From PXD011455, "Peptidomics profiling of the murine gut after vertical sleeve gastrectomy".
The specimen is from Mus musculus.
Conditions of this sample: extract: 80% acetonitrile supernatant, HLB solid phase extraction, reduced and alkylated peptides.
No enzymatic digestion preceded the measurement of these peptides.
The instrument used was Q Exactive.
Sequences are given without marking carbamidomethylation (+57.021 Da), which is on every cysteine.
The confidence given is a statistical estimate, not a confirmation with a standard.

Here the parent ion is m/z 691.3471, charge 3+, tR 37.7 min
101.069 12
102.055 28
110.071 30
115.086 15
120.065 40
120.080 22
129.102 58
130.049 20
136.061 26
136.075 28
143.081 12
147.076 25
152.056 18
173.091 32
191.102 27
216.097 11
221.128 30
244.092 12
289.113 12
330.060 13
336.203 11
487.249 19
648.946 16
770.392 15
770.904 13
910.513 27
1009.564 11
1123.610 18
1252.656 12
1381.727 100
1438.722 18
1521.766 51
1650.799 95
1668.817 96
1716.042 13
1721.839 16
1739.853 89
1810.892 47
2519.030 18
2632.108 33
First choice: VVHKAFVEVNEEGTEAAAAT, probability 99%
Modifications: none
Monoisotopic mass: 2071.0222 Da
Cleavages seen: 11 of 19
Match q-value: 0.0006
Order taken from the database: V1-H3, K4-E8, V9-N10, E12-G13
Fragment ions:
120.065 y1
191.102 y2
336.203 b3
910.513 b8
1123.610 b10
1252.656 b11
1438.722 b13
770.392 b14 2+
1668.817 b15
1739.853 b16
1810.892 b17
102.055 y1-H2O
173.091 y2-H2O
1521.766 b14-H2O
1650.799 b15-H2O
1721.839 b16-H2O
115.086 int. AA-CO
143.081 int. AA
216.097 int. NE-CO
244.092 int. NE
110.071 H immonium
120.080 F immonium